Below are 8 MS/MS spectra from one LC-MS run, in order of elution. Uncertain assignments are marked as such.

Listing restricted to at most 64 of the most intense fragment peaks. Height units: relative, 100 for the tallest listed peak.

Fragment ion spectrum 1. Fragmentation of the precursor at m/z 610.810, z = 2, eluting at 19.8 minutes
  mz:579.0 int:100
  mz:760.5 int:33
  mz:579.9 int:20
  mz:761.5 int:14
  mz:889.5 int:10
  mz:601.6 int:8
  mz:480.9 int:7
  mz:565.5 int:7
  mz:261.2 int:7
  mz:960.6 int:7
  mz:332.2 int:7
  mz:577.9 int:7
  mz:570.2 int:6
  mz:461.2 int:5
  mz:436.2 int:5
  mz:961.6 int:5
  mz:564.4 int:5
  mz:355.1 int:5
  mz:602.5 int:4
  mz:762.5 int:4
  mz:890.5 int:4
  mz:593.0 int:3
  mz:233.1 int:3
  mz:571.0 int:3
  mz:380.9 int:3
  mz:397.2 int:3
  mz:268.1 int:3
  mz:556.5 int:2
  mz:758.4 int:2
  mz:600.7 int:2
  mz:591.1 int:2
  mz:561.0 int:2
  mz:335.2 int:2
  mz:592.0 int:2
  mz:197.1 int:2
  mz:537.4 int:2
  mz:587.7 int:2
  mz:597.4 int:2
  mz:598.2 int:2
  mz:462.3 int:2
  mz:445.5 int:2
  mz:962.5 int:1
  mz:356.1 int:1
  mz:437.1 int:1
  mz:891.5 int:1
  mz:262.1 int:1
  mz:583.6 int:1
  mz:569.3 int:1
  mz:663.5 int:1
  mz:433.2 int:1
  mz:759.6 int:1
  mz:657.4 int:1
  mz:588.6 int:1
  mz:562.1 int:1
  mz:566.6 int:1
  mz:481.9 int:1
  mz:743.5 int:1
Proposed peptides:
  M[Oxidation]LAEPVKTC[Carbamidomethyl]R (near certain)
Matched peaks:
  mz:579.0 int:100 n/a
  mz:760.5 int:33 y6
  mz:579.9 int:20 n/a
  mz:761.5 int:14 y6 isotope
  mz:889.5 int:10 y7
  mz:601.6 int:8 parent-H2O²⁺
  mz:480.9 int:7 y8²⁺
  mz:565.5 int:7 n/a
  mz:261.2 int:7 b2
  mz:960.6 int:7 y8
  mz:332.2 int:7 b3
  mz:577.9 int:7 n/a
  mz:570.2 int:6 n/a
  mz:461.2 int:5 b4
  mz:436.2 int:5 y3
  mz:961.6 int:5 y8 isotope
  mz:564.4 int:5 y4
  mz:355.1 int:5 n/a
  mz:602.5 int:4 n/a
  mz:762.5 int:4 n/a
  mz:890.5 int:4 y7 isotope
  mz:593.0 int:3 n/a
  mz:233.1 int:3 a2
  mz:571.0 int:3 n/a
  mz:380.9 int:3 y6²⁺
  mz:397.2 int:3 n/a
  mz:268.1 int:3 n/a
  mz:556.5 int:2 n/a
  mz:758.4 int:2 n/a
  mz:600.7 int:2 n/a
  mz:591.1 int:2 n/a
  mz:561.0 int:2 n/a
  mz:335.2 int:2 y2
  mz:592.0 int:2 n/a
  mz:197.1 int:2 n/a
  mz:537.4 int:2 n/a
  mz:587.7 int:2 n/a
  mz:597.4 int:2 n/a
  mz:598.2 int:2 n/a
  mz:462.3 int:2 b4 isotope
  mz:445.5 int:2 n/a
  mz:962.5 int:1 n/a
  mz:356.1 int:1 n/a
  mz:437.1 int:1 y3 isotope
  mz:891.5 int:1 n/a
  mz:262.1 int:1 n/a
  mz:583.6 int:1 n/a
  mz:569.3 int:1 n/a
  mz:663.5 int:1 n/a
  mz:433.2 int:1 n/a
  mz:759.6 int:1 n/a
  mz:657.4 int:1 b6
  mz:588.6 int:1 n/a
  mz:562.1 int:1 n/a
  mz:566.6 int:1 n/a
  mz:481.9 int:1 n/a
  mz:743.5 int:1 n/a

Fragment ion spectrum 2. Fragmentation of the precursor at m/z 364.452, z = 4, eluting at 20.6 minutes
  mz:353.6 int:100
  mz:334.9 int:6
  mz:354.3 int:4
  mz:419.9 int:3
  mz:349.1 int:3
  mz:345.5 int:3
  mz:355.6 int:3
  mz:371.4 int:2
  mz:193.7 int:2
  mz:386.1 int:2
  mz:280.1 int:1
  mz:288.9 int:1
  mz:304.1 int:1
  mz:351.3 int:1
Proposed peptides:
  EEPIDIIKAPSSR (toss-up)
Matched peaks: -

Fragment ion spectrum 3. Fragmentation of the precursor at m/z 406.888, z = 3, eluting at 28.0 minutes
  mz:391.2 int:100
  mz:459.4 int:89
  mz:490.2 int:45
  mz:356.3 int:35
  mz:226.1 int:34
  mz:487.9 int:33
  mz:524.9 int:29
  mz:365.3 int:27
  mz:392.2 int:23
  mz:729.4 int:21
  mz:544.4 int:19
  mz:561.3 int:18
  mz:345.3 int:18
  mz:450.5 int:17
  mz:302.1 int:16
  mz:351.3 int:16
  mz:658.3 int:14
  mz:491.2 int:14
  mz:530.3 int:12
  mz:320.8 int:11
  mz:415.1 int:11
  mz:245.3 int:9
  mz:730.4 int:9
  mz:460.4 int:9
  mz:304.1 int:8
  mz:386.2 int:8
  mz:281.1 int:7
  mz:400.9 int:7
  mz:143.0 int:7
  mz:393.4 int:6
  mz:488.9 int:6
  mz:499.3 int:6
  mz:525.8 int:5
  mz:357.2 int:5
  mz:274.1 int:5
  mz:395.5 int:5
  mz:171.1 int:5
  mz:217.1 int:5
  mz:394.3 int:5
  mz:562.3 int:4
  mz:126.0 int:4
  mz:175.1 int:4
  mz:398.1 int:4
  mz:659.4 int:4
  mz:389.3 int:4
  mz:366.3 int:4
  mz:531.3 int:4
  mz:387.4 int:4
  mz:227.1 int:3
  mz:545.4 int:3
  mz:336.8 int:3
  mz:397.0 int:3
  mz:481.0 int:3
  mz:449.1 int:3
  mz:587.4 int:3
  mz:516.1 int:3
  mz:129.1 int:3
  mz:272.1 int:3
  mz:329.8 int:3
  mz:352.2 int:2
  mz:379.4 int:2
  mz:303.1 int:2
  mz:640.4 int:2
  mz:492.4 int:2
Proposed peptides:
  K[Acetyl]MLDKAVSER (very likely)
  [Acetyl]-KMLDKAVSER (long shot)
The site of the modification is ambiguous.
Matched peaks, assuming the first:
  mz:391.2 int:100 y3
  mz:459.4 int:89 y8²⁺
  mz:490.2 int:45 y4
  mz:356.3 int:35 b6-H2O²⁺
  mz:226.1 int:34 n/a
  mz:487.9 int:33 n/a
  mz:524.9 int:29 y9²⁺
  mz:365.3 int:27 b6²⁺
  mz:392.2 int:23 y3 isotope
  mz:729.4 int:21 b6
  mz:544.4 int:19 n/a
  mz:561.3 int:18 y5
  mz:345.3 int:18 y6²⁺
  mz:450.5 int:17 y8-H2O²⁺
  mz:302.1 int:16 b2
  mz:351.3 int:16 n/a
  mz:658.3 int:14 b5
  mz:491.2 int:14 y4 isotope
  mz:530.3 int:12 b4
  mz:320.8 int:11 b5-H2O²⁺
  mz:415.1 int:11 b3
  mz:245.3 int:9 n/a
  mz:730.4 int:9 b6 isotope
  mz:460.4 int:9 n/a
  mz:304.1 int:8 y2
  mz:386.2 int:8 n/a
  mz:281.1 int:7 y5²⁺
  mz:400.9 int:7 n/a
  mz:143.0 int:7 n/a
  mz:393.4 int:6 n/a
  mz:488.9 int:6 n/a
  mz:499.3 int:6 n/a
  mz:525.8 int:5 n/a
  mz:357.2 int:5 n/a
  mz:274.1 int:5 n/a
  mz:395.5 int:5 n/a
  mz:171.1 int:5 n/a
  mz:217.1 int:5 n/a
  mz:394.3 int:5 n/a
  mz:562.3 int:4 y5 isotope
  mz:126.0 int:4 n/a
  mz:175.1 int:4 y1
  mz:398.1 int:4 n/a
  mz:659.4 int:4 b5 isotope
  mz:389.3 int:4 n/a
  mz:366.3 int:4 n/a
  mz:531.3 int:4 b4 isotope
  mz:387.4 int:4 n/a
  mz:227.1 int:3 n/a
  mz:545.4 int:3 n/a
  mz:336.8 int:3 n/a
  mz:397.0 int:3 n/a
  mz:481.0 int:3 n/a
  mz:449.1 int:3 n/a
  mz:587.4 int:3 n/a
  mz:516.1 int:3 n/a
  mz:129.1 int:3 n/a
  mz:272.1 int:3 n/a
  mz:329.8 int:3 b5²⁺
  mz:352.2 int:2 n/a
  mz:379.4 int:2 n/a
  mz:303.1 int:2 n/a
  mz:640.4 int:2 n/a
  mz:492.4 int:2 n/a

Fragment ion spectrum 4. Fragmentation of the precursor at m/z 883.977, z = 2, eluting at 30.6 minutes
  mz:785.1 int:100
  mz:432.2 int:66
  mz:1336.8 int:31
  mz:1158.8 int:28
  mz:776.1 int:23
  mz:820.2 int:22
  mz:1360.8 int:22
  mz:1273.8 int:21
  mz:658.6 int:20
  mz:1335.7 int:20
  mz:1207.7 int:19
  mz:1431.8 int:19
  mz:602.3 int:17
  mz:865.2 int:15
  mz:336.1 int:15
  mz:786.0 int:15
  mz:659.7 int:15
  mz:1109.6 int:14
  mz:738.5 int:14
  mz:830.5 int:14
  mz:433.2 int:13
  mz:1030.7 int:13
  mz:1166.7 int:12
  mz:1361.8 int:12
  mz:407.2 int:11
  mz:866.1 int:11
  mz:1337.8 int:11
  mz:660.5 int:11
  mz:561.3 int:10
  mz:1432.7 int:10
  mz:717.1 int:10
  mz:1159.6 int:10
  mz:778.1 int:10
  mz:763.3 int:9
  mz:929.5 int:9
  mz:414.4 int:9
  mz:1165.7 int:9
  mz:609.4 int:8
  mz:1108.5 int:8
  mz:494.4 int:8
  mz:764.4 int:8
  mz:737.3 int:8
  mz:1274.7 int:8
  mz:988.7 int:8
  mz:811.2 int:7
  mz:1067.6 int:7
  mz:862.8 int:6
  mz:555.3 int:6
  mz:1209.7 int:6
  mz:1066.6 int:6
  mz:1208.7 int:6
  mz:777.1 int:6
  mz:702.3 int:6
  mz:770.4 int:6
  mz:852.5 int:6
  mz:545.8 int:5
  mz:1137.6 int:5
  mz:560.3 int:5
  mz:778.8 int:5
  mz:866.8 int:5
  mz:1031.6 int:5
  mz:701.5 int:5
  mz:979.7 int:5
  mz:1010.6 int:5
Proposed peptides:
  VVHASDKTVEVK[Acetyl]PGMK (near certain)
Matched peaks:
  mz:785.1 int:100 y14²⁺
  mz:432.2 int:66 y4
  mz:1336.8 int:31 n/a
  mz:1158.8 int:28 y10
  mz:776.1 int:23 y14-H2O²⁺
  mz:820.2 int:22 n/a
  mz:1360.8 int:22 y12
  mz:1273.8 int:21 y11
  mz:658.6 int:20 n/a
  mz:1335.7 int:20 b12
  mz:1207.7 int:19 n/a
  mz:1431.8 int:19 y13
  mz:602.3 int:17 y5
  mz:865.2 int:15 n/a
  mz:336.1 int:15 b3
  mz:786.0 int:15 n/a
  mz:659.7 int:15 n/a
  mz:1109.6 int:14 n/a
  mz:738.5 int:14 n/a
  mz:830.5 int:14 y7
  mz:433.2 int:13 y4 isotope
  mz:1030.7 int:13 y9
  mz:1166.7 int:12 n/a
  mz:1361.8 int:12 y12 isotope
  mz:407.2 int:11 b4
  mz:866.1 int:11 n/a
  mz:1337.8 int:11 n/a
  mz:660.5 int:11 n/a
  mz:561.3 int:10 n/a
  mz:1432.7 int:10 n/a
  mz:717.1 int:10 n/a
  mz:1159.6 int:10 y10 isotope
  mz:778.1 int:10 n/a
  mz:763.3 int:9 n/a
  mz:929.5 int:9 y8
  mz:414.4 int:9 y4-H2O
  mz:1165.7 int:9 b11
  mz:609.4 int:8 b6
  mz:1108.5 int:8 n/a
  mz:494.4 int:8 b5
  mz:764.4 int:8 n/a
  mz:737.3 int:8 b7
  mz:1274.7 int:8 y11 isotope
  mz:988.7 int:8 n/a
  mz:811.2 int:7 n/a
  mz:1067.6 int:7 n/a
  mz:862.8 int:6 n/a
  mz:555.3 int:6 n/a
  mz:1209.7 int:6 n/a
  mz:1066.6 int:6 b10
  mz:1208.7 int:6 n/a
  mz:777.1 int:6 n/a
  mz:702.3 int:6 n/a
  mz:770.4 int:6 n/a
  mz:852.5 int:6 n/a
  mz:545.8 int:5 n/a
  mz:1137.6 int:5 a11
  mz:560.3 int:5 n/a
  mz:778.8 int:5 n/a
  mz:866.8 int:5 n/a
  mz:1031.6 int:5 y9 isotope
  mz:701.5 int:5 y6
  mz:979.7 int:5 n/a
  mz:1010.6 int:5 n/a

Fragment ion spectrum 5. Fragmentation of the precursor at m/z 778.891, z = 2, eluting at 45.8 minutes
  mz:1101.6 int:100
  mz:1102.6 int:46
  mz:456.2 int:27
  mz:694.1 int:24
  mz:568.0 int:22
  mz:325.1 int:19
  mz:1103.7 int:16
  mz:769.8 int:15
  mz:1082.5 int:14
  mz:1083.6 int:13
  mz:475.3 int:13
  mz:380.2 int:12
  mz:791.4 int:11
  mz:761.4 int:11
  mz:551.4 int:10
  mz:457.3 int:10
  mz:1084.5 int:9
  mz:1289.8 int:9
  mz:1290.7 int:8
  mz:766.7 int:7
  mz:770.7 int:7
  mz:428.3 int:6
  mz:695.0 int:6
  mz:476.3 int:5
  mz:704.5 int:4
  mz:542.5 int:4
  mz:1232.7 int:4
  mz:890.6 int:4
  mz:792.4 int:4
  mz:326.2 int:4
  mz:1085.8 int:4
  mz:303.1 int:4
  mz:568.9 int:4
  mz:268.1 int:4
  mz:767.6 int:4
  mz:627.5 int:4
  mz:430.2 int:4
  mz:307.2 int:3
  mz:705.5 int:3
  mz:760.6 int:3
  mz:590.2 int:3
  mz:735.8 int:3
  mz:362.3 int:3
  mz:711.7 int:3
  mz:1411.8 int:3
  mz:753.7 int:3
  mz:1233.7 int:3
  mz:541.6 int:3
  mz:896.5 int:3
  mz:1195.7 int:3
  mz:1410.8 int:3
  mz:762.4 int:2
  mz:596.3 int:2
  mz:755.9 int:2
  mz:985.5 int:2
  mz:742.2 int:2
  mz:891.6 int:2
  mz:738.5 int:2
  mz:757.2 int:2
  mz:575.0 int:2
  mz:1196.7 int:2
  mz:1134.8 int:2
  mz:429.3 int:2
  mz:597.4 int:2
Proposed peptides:
  K[Acetyl]PGMPNVSNDLSQK (likely)
  [Acetyl]-KPGMPNVSNDLSQK (long shot)
The site of the modification is ambiguous.
Matched peaks, assuming the first:
  mz:1101.6 int:100 y10
  mz:1102.6 int:46 y10 isotope
  mz:456.2 int:27 b4
  mz:694.1 int:24 y13²⁺
  mz:568.0 int:22 n/a
  mz:325.1 int:19 b3
  mz:1103.7 int:16 n/a
  mz:769.8 int:15 parent-H2O²⁺
  mz:1082.5 int:14 b10
  mz:1083.6 int:13 b10 isotope
  mz:475.3 int:13 y4
  mz:380.2 int:12 n/a
  mz:791.4 int:11 y7
  mz:761.4 int:11 n/a
  mz:551.4 int:10 y10²⁺
  mz:457.3 int:10 b4 isotope
  mz:1084.5 int:9 n/a
  mz:1289.8 int:9 y12
  mz:1290.7 int:8 y12 isotope
  mz:766.7 int:7 n/a
  mz:770.7 int:7 n/a
  mz:428.3 int:6 a4
  mz:695.0 int:6 n/a
  mz:476.3 int:5 y4 isotope
  mz:704.5 int:4 y6
  mz:542.5 int:4 n/a
  mz:1232.7 int:4 y11
  mz:890.6 int:4 y8
  mz:792.4 int:4 y7 isotope
  mz:326.2 int:4 n/a
  mz:1085.8 int:4 n/a
  mz:303.1 int:4 n/a
  mz:568.9 int:4 n/a
  mz:268.1 int:4 b2
  mz:767.6 int:4 n/a
  mz:627.5 int:4 n/a
  mz:430.2 int:4 n/a
  mz:307.2 int:3 b3-H2O
  mz:705.5 int:3 n/a
  mz:760.6 int:3 n/a
  mz:590.2 int:3 y5
  mz:735.8 int:3 n/a
  mz:362.3 int:3 y3
  mz:711.7 int:3 n/a
  mz:1411.8 int:3 n/a
  mz:753.7 int:3 n/a
  mz:1233.7 int:3 y11 isotope
  mz:541.6 int:3 n/a
  mz:896.5 int:3 n/a
  mz:1195.7 int:3 b11
  mz:1410.8 int:3 b13
  mz:762.4 int:2 n/a
  mz:596.3 int:2 n/a
  mz:755.9 int:2 n/a
  mz:985.5 int:2 n/a
  mz:742.2 int:2 n/a
  mz:891.6 int:2 y8 isotope
  mz:738.5 int:2 n/a
  mz:757.2 int:2 n/a
  mz:575.0 int:2 n/a
  mz:1196.7 int:2 b11 isotope
  mz:1134.8 int:2 n/a
  mz:429.3 int:2 n/a
  mz:597.4 int:2 n/a

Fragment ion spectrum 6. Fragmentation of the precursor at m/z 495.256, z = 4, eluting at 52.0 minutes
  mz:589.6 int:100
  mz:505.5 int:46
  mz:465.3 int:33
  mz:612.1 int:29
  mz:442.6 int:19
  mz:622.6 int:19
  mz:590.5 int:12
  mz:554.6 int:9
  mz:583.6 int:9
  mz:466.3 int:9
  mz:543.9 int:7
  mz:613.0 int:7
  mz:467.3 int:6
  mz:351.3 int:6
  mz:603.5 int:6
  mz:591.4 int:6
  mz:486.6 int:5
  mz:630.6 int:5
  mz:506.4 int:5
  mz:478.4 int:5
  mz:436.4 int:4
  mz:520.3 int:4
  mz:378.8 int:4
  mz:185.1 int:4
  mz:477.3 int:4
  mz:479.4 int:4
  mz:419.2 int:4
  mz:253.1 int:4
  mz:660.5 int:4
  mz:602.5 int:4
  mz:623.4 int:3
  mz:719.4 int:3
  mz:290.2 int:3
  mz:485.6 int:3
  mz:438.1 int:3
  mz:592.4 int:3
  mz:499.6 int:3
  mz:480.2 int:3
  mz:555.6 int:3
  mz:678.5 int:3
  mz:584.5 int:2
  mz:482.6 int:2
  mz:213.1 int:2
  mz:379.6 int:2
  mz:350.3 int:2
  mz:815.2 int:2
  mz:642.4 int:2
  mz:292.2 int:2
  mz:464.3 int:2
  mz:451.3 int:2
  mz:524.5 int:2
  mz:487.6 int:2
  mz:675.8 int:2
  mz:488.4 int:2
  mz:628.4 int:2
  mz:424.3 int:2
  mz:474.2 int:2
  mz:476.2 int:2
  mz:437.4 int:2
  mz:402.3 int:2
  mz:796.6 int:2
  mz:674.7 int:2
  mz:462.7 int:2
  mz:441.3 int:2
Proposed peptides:
  IVHDYKDIFKQATEDR (near certain)
Matched peaks:
  mz:589.6 int:100 y14³⁺
  mz:505.5 int:46 y12³⁺
  mz:465.3 int:33 b4
  mz:612.1 int:29 y10²⁺
  mz:442.6 int:19 n/a
  mz:622.6 int:19 y15³⁺
  mz:590.5 int:12 n/a
  mz:554.6 int:9 y9²⁺
  mz:583.6 int:9 n/a
  mz:466.3 int:9 b4 isotope
  mz:543.9 int:7 n/a
  mz:613.0 int:7 n/a
  mz:467.3 int:6 n/a
  mz:351.3 int:6 n/a
  mz:603.5 int:6 n/a
  mz:591.4 int:6 n/a
  mz:486.6 int:5 n/a
  mz:630.6 int:5 n/a
  mz:506.4 int:5 n/a
  mz:478.4 int:5 n/a
  mz:436.4 int:4 n/a
  mz:520.3 int:4 y4
  mz:378.8 int:4 n/a
  mz:185.1 int:4 n/a
  mz:477.3 int:4 n/a
  mz:479.4 int:4 n/a
  mz:419.2 int:4 y3
  mz:253.1 int:4 n/a
  mz:660.5 int:4 n/a
  mz:602.5 int:4 n/a
  mz:623.4 int:3 n/a
  mz:719.4 int:3 y6
  mz:290.2 int:3 y2
  mz:485.6 int:3 n/a
  mz:438.1 int:3 n/a
  mz:592.4 int:3 n/a
  mz:499.6 int:3 n/a
  mz:480.2 int:3 n/a
  mz:555.6 int:3 n/a
  mz:678.5 int:3 n/a
  mz:584.5 int:2 n/a
  mz:482.6 int:2 n/a
  mz:213.1 int:2 b2
  mz:379.6 int:2 n/a
  mz:350.3 int:2 b3
  mz:815.2 int:2 n/a
  mz:642.4 int:2 n/a
  mz:292.2 int:2 n/a
  mz:464.3 int:2 n/a
  mz:451.3 int:2 n/a
  mz:524.5 int:2 n/a
  mz:487.6 int:2 n/a
  mz:675.8 int:2 n/a
  mz:488.4 int:2 n/a
  mz:628.4 int:2 b5
  mz:424.3 int:2 n/a
  mz:474.2 int:2 n/a
  mz:476.2 int:2 n/a
  mz:437.4 int:2 n/a
  mz:402.3 int:2 n/a
  mz:796.6 int:2 n/a
  mz:674.7 int:2 n/a
  mz:462.7 int:2 n/a
  mz:441.3 int:2 n/a

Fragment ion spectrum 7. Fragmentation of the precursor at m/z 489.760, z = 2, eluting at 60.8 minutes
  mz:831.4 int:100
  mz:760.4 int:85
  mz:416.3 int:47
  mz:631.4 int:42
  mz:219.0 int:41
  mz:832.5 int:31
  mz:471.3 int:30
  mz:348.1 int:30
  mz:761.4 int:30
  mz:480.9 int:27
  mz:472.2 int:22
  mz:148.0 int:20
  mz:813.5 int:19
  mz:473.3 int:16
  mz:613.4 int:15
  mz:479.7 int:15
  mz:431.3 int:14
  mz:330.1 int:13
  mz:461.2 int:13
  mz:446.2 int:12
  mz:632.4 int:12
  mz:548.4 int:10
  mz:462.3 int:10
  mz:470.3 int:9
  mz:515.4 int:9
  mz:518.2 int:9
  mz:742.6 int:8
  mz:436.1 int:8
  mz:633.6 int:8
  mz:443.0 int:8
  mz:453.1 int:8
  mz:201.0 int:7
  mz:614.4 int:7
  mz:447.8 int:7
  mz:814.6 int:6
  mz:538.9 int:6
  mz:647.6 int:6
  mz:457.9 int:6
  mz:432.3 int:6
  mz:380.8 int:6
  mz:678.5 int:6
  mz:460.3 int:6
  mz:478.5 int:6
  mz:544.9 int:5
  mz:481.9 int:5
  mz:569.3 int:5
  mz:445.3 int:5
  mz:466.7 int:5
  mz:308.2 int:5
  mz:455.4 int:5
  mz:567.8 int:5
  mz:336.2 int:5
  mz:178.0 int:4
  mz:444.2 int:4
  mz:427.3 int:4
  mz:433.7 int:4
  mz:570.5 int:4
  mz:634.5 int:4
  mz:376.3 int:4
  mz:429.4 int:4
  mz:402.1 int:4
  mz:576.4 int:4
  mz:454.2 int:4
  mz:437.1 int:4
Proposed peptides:
  K[Acetyl]FISIEAE (very likely)
  [Acetyl]-KFISIEAE (long shot)
The site of the modification is ambiguous.
Matched peaks, assuming the first:
  mz:831.4 int:100 b7
  mz:760.4 int:85 b6
  mz:416.3 int:47 b7²⁺
  mz:631.4 int:42 b5
  mz:219.0 int:41 y2
  mz:832.5 int:31 b7 isotope
  mz:471.3 int:30 n/a
  mz:348.1 int:30 y3
  mz:761.4 int:30 b6 isotope
  mz:480.9 int:27 parent-H2O²⁺
  mz:472.2 int:22 n/a
  mz:148.0 int:20 y1
  mz:813.5 int:19 b7-H2O
  mz:473.3 int:16 n/a
  mz:613.4 int:15 b5-H2O
  mz:479.7 int:15 n/a
  mz:431.3 int:14 b3
  mz:330.1 int:13 y3-H2O
  mz:461.2 int:13 y4
  mz:446.2 int:12 n/a
  mz:632.4 int:12 b5 isotope
  mz:548.4 int:10 y5
  mz:462.3 int:10 n/a
  mz:470.3 int:9 n/a
  mz:515.4 int:9 n/a
  mz:518.2 int:9 b4
  mz:742.6 int:8 n/a
  mz:436.1 int:8 n/a
  mz:633.6 int:8 n/a
  mz:443.0 int:8 n/a
  mz:453.1 int:8 n/a
  mz:201.0 int:7 y2-H2O
  mz:614.4 int:7 n/a
  mz:447.8 int:7 n/a
  mz:814.6 int:6 n/a
  mz:538.9 int:6 n/a
  mz:647.6 int:6 n/a
  mz:457.9 int:6 n/a
  mz:432.3 int:6 n/a
  mz:380.8 int:6 n/a
  mz:678.5 int:6 n/a
  mz:460.3 int:6 n/a
  mz:478.5 int:6 n/a
  mz:544.9 int:5 n/a
  mz:481.9 int:5 n/a
  mz:569.3 int:5 n/a
  mz:445.3 int:5 n/a
  mz:466.7 int:5 n/a
  mz:308.2 int:5 n/a
  mz:455.4 int:5 n/a
  mz:567.8 int:5 n/a
  mz:336.2 int:5 n/a
  mz:178.0 int:4 n/a
  mz:444.2 int:4 n/a
  mz:427.3 int:4 n/a
  mz:433.7 int:4 n/a
  mz:570.5 int:4 n/a
  mz:634.5 int:4 n/a
  mz:376.3 int:4 n/a
  mz:429.4 int:4 n/a
  mz:402.1 int:4 n/a
  mz:576.4 int:4 n/a
  mz:454.2 int:4 n/a
  mz:437.1 int:4 n/a

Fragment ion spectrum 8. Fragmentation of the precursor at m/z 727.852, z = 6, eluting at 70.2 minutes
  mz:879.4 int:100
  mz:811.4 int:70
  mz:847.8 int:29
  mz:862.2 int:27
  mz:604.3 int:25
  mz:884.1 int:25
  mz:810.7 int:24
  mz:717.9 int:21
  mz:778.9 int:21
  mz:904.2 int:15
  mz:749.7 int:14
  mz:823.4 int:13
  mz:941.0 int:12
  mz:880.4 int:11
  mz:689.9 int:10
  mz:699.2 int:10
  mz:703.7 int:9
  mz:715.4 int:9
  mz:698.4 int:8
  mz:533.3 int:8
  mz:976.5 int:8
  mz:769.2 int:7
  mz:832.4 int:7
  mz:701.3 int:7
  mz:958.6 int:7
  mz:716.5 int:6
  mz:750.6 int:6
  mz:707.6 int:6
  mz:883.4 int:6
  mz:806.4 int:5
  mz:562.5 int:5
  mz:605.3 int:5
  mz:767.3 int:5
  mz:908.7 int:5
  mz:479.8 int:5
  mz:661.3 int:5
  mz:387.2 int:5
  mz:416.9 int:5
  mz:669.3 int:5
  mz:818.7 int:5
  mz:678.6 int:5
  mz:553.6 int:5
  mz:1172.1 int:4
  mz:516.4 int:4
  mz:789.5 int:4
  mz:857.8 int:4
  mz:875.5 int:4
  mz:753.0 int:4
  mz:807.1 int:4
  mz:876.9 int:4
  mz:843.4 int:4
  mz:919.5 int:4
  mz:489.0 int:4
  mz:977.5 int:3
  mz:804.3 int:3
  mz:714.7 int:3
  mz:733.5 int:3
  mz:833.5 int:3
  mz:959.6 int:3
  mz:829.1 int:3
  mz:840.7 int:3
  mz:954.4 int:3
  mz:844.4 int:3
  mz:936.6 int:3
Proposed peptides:
  EDNREFGGKPEDEQLHVLPLYKVSDVDEFGSVEAQEEK (very likely)
Matched peaks:
  mz:879.4 int:100 n/a
  mz:811.4 int:70 n/a
  mz:847.8 int:29 n/a
  mz:862.2 int:27 n/a
  mz:604.3 int:25 y5
  mz:884.1 int:25 n/a
  mz:810.7 int:24 n/a
  mz:717.9 int:21 n/a
  mz:778.9 int:21 n/a
  mz:904.2 int:15 n/a
  mz:749.7 int:14 n/a
  mz:823.4 int:13 b21³⁺
  mz:941.0 int:12 n/a
  mz:880.4 int:11 n/a
  mz:689.9 int:10 n/a
  mz:699.2 int:10 n/a
  mz:703.7 int:9 n/a
  mz:715.4 int:9 y6-H2O
  mz:698.4 int:8 n/a
  mz:533.3 int:8 y4
  mz:976.5 int:8 y9
  mz:769.2 int:7 n/a
  mz:832.4 int:7 y7
  mz:701.3 int:7 n/a
  mz:958.6 int:7 n/a
  mz:716.5 int:6 n/a
  mz:750.6 int:6 n/a
  mz:707.6 int:6 n/a
  mz:883.4 int:6 n/a
  mz:806.4 int:5 n/a
  mz:562.5 int:5 n/a
  mz:605.3 int:5 y5 isotope
  mz:767.3 int:5 n/a
  mz:908.7 int:5 n/a
  mz:479.8 int:5 n/a
  mz:661.3 int:5 n/a
  mz:387.2 int:5 n/a
  mz:416.9 int:5 n/a
  mz:669.3 int:5 n/a
  mz:818.7 int:5 n/a
  mz:678.6 int:5 n/a
  mz:553.6 int:5 n/a
  mz:1172.1 int:4 n/a
  mz:516.4 int:4 n/a
  mz:789.5 int:4 n/a
  mz:857.8 int:4 n/a
  mz:875.5 int:4 n/a
  mz:753.0 int:4 n/a
  mz:807.1 int:4 n/a
  mz:876.9 int:4 n/a
  mz:843.4 int:4 n/a
  mz:919.5 int:4 y8
  mz:489.0 int:4 n/a
  mz:977.5 int:3 y9 isotope
  mz:804.3 int:3 n/a
  mz:714.7 int:3 n/a
  mz:733.5 int:3 y6
  mz:833.5 int:3 y7 isotope
  mz:959.6 int:3 n/a
  mz:829.1 int:3 n/a
  mz:840.7 int:3 n/a
  mz:954.4 int:3 n/a
  mz:844.4 int:3 n/a
  mz:936.6 int:3 n/a

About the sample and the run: The peptides come from proteins digested with trypsin. MS instrument: LTQ Orbitrap Elite | fragmentation: CID. Fragment m/z values are accurate only to about 0.5.